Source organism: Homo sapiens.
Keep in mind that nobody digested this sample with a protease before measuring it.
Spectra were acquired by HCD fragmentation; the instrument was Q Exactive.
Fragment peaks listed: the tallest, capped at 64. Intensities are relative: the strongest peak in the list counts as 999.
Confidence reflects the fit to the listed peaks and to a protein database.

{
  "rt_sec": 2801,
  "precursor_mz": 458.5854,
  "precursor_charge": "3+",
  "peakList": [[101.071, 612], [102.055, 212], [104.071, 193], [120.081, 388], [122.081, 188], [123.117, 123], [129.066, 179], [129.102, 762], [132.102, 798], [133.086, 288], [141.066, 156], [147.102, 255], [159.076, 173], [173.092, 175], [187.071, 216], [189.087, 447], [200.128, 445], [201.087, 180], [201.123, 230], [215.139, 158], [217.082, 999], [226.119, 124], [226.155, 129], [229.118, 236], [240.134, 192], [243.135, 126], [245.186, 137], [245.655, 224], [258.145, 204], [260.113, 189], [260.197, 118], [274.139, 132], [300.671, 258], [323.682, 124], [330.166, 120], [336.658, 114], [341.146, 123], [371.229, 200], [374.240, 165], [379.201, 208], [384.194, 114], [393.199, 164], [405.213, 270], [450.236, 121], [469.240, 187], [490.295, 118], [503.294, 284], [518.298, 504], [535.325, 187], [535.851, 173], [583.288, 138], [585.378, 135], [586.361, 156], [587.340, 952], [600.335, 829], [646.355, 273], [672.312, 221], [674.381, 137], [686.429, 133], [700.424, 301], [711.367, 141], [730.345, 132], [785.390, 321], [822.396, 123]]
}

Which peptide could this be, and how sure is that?
KEFIQQPENKL
ID confidence: high, 99%

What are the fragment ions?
[(101.071, "imm. Q"), (102.055, "imm. E"), (120.081, "imm. F"), (132.102, "y1"), (240.134, "b2-H2O"), (258.145, "b2"), (260.197, "y2"), (300.671, "y5^2"), (323.682, "b5^2"), (341.146, "internal PEN"), (374.240, "y3"), (379.201, "b6-NH3^2"), (405.213, "b3"), (469.240, "internal PENK"), (518.298, "b4"), (600.335, "y5"), (646.355, "b5"), (711.367, "y6-NH3")]

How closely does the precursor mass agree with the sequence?
Expected m/z 458.5856; deviation -0.5 ppm.